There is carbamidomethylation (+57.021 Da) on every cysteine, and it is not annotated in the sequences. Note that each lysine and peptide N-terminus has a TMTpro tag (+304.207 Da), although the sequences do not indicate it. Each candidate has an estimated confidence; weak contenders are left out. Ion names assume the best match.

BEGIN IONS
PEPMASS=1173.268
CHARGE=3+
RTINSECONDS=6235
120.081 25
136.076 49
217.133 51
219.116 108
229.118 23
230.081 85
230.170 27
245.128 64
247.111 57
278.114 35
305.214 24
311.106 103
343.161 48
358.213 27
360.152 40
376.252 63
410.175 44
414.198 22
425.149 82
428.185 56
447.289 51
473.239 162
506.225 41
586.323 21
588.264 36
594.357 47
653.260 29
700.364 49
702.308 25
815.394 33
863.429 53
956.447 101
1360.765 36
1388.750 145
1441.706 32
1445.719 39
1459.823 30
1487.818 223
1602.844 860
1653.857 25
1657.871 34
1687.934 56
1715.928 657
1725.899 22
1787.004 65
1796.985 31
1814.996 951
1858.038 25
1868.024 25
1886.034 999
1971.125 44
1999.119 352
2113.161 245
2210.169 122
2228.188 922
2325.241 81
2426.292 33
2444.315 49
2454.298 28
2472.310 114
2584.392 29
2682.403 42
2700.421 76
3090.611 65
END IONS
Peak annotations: 428.185 is y(3) +M(ox)VY, 376.252 is b(1) +A, 447.289 is b(2) +A, 594.357 is b(3) +F, 956.447 is b(6) +SCD, 1388.750 is b(7) +K, 1487.818 is b(8) +V, 1602.844 is b(9) +D, 1715.928 is b(10) +I, 1814.996 is b(11) +V, 1886.034 is b(12) +A, 1999.119 is b(13) +I, 2113.161 is b(14) +N, 2228.188 is b(15) +D, 2325.241 is b(16) +P, 2472.310 is b(17) +F, 2700.421 is b(19) +ID, 3090.611 is b(22) +LNY, 410.175 is y(3)-H2O, 1796.985 is b(11)-H2O, 1868.024 is b(12)-H2O, 2210.169 is b(15)-H2O, 2454.298 is b(17)-H2O, 2682.403 is b(19)-H2O, 1459.823 is a(8), 1687.934 is a(10), 1787.004 is a(11), 1858.038 is a(12), 1971.125 is a(13), 2444.315 is a(17), 217.133 is internal PF-CO, 219.116 is internal M(ox)V-CO, 229.118 is internal DI, 245.128 is internal PF, 247.111 is internal M(ox)V, 278.114 is internal NY, 311.106 is internal YM(ox), 343.161 is internal IND, 358.213 is internal PFI, 414.198 is internal AIND, 425.149 is internal NYM(ox), 473.239 is internal DPFI, 506.225 is internal DLNY, 586.323 is internal PFIDL, 700.364 is internal PFIDLN, 120.081 is imm(F), 136.076 is imm(Y), 305.214 is cleaved tag
Sequence: AAFSCDKVDIVAINDPFIDLNYM(ox)VY
Match confidence: near certain
Formula: C148[13C]14H247N31[15N]4O47S2
Calculated mass: 3516.7806 Da
Explained intensity: 93%
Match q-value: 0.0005

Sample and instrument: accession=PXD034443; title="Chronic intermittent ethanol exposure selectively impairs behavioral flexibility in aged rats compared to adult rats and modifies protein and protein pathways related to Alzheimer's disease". The sample was prepared from Rattus norvegicus. Sample details: material: hippocampus; time: aged (70 weeks old at start); tmt mix: ethanol gavage and water gavage rats; fraction: 4. Digestion: trypsin. Acquisition was done on Q Exactive HF.